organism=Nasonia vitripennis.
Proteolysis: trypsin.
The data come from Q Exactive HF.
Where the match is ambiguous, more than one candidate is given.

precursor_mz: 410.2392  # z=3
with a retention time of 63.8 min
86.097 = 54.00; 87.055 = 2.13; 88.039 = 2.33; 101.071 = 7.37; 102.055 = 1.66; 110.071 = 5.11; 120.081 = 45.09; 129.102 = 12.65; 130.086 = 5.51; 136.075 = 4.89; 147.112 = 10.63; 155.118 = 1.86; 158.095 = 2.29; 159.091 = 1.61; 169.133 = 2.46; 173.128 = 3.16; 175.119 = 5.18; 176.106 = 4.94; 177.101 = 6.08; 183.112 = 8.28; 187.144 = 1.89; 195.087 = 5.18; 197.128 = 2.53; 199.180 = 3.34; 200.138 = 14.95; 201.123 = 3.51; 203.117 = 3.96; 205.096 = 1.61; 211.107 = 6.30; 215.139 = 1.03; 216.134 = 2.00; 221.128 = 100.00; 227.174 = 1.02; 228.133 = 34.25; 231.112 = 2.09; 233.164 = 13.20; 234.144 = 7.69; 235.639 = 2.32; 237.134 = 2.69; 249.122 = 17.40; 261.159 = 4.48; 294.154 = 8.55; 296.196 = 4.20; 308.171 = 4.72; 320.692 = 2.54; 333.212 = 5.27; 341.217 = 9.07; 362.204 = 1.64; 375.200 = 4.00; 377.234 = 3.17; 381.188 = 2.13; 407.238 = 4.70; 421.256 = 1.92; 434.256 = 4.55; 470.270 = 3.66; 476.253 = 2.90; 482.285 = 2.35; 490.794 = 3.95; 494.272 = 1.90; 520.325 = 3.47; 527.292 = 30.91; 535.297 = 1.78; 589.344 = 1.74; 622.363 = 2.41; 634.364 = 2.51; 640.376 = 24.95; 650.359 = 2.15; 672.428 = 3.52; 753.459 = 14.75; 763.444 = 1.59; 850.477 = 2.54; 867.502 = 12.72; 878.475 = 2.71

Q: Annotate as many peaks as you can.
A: 86.097 = immonium L/I; 87.055 = immonium N; 110.071 = immonium H; 120.081 = immonium F; 129.102 = y1-H2O; 130.086 = y1-NH3; 147.112 = y1; 195.087 = GH internal; 199.180 = LL-CO internal; 200.138 = LN-CO internal; 216.134 = y2-H2O; 221.128 = a2; 227.174 = LL internal; 228.133 = LN internal; 231.112 = b2-H2O; 233.164 = FL-CO internal; 234.144 = y2; 235.639 = y4++; 237.134 = HV internal; 249.122 = b2; 261.159 = FL internal; 294.154 = GHV internal; 308.171 = LGH internal; 320.692 = y6++; 333.212 = y3; 341.217 = LNL internal; 362.204 = b3; 375.200 = FLN internal; 377.234 = y7++; 381.188 = GHVS internal; 407.238 = LGHV internal; 421.256 = LLGH internal; 434.256 = y8++; 470.270 = y4; 476.253 = b4; 482.285 = y9-NH3++; 490.794 = y9++; 527.292 = y5; 622.363 = y6-H2O; 640.376 = y6; 753.459 = y7; 850.477 = y8-NH3; 867.502 = y8

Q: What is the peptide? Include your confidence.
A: TFLNLLGHVSK
Estimated probability: 99%

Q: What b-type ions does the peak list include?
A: b2, b3 and b4.

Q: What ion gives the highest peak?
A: m/z 221.128 = a2; the first 2 residues (TF), charge 1+, minus CO.

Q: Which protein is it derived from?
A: ATPase V1 complex subunit H C-terminal domain-containing protein (100121857, A0A7M7HED7), residues 84 to 94.